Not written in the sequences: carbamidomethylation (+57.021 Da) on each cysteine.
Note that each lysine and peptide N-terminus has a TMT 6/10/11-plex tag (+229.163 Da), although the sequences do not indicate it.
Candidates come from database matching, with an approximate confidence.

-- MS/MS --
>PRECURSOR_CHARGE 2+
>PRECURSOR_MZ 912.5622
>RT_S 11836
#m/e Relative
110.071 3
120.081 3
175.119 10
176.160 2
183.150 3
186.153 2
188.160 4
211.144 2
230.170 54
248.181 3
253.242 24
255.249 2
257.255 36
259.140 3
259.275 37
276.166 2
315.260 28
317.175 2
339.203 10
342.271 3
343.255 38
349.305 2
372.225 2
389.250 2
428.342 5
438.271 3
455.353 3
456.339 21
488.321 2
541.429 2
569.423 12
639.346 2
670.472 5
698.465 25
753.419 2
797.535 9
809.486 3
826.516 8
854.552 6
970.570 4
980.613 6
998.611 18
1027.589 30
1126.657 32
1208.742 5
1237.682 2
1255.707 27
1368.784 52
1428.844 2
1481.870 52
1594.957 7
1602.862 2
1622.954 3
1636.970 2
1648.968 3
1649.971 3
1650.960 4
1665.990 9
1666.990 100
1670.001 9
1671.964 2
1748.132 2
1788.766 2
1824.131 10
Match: IILEVGGSPLQVLTR - very strong
Mods: only the fixed ones
Formula: C80[13C]4H147N20[15N]O23
Calculated monoisotopic mass: 1823.1083 Da
Precursor error: +0.8 ppm
Intensity explained: 62%
Bond coverage: 12 of 14
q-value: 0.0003
Precursor neutral mass: 1823.110 Da
Stretches of unproven order: G7-S8, P9-L10
Fragment annotation: 175.119 y1+; 183.150 int(PL-CO); 211.144 int(PL); 230.170 intact tag; 259.140 y2-NH3+; 276.166 y2+; 315.260 a1+; 339.203 int(PLQ); 343.255 b1+; 372.225 y3-NH3+; 389.250 y3+; 428.342 a2+; 438.271 int(PLQV); 456.339 b2+; 488.321 y4+; 541.429 a3+; 569.423 b3+; 670.472 a4+; 698.465 b4+; 797.535 b5+; 809.486 y7-NH3+; 826.516 y7+; 854.552 b6+; 970.570 y9+; 998.611 b8+; 1027.589 y10+; 1126.657 y11+; 1208.742 b10+; 1237.682 y12-H2O+; 1255.707 y12+; 1368.784 y13+; 1481.870 y14+

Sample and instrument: Species: Mytilus galloprovincialis. Conditions of this sample: run type: fraction series; material: gills; mixed conditions: control, solvent control (acetone) and TDCPP 10 µg/L at 7 and 28 days; extract: high pH reversed-phase peptide fraction; fraction: fraction 8. Proteins were subjected to digestion with trypsin. The instrument in this experiment was LTQ Orbitrap Elite.